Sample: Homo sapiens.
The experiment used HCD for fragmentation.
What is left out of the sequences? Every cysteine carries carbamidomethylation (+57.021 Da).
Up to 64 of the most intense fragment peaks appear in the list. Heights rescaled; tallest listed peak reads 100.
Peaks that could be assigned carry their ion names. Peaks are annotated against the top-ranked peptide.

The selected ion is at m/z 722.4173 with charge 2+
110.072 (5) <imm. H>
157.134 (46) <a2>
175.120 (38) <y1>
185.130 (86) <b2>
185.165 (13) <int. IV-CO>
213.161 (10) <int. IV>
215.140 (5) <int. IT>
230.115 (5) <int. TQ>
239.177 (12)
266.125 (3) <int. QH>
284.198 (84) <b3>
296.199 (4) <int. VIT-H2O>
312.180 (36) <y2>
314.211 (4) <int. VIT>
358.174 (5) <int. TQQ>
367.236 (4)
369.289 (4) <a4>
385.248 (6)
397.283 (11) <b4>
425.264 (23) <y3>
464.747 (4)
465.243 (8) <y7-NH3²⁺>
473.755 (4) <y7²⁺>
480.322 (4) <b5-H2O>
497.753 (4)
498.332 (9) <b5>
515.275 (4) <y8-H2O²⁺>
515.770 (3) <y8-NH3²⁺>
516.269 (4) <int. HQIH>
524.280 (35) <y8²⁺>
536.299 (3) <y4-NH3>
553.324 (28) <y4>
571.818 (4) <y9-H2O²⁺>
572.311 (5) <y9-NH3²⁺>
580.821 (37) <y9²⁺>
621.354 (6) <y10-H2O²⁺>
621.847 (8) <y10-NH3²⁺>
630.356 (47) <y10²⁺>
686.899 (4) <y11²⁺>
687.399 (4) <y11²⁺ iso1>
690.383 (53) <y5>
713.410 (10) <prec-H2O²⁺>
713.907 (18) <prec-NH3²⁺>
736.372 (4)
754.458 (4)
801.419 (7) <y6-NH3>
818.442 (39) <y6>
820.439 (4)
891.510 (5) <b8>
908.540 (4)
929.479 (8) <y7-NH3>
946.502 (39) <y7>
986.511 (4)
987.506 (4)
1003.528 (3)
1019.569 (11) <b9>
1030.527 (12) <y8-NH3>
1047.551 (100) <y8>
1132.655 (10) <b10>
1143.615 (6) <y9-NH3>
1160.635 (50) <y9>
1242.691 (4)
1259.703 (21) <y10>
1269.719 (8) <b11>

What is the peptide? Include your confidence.
AIVITQQHQIHR
Conf.: 0.99
Other possibilities: none in contention

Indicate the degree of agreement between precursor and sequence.
The calculated m/z comes out at 722.4126, for an error of +6.5 ppm.